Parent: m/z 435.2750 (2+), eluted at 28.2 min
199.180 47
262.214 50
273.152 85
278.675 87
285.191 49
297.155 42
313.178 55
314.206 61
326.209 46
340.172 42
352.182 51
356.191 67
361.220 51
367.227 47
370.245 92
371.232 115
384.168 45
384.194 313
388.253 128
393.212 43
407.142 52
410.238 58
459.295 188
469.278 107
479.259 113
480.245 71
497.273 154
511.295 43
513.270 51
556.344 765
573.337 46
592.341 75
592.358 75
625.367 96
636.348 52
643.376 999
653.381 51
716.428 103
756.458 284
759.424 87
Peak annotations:
y3 +QLK	388.253
y4 +A	459.295
y5 +P	556.344
y5(2+)	278.675
y6 +S	643.376
y7 +L	756.458
b3 +LLS	314.206
y3-H2O	370.245
y3-NH3	371.232
y6-H2O	625.367
b6-H2O	592.341
a2	199.180
PAQ internal	297.155
PAQL internal	410.238
Leading candidate: LLSPAQLK
Confidence: confident
PTMs: none; Calculated mass: 868.5382 Da; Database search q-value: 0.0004; Protein: Exopolyphosphatase (ppx1, A0A0H3C928); Species: Caulobacter vibrioides; Measured neutral mass: 868.535 Da

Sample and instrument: The specimen is from Caulobacter vibrioides NA1000. Recorded for this sample: strain: NA1000; medium: PYE. Proteolysis: trypsin. Acquisition instrument: timsTOF Pro.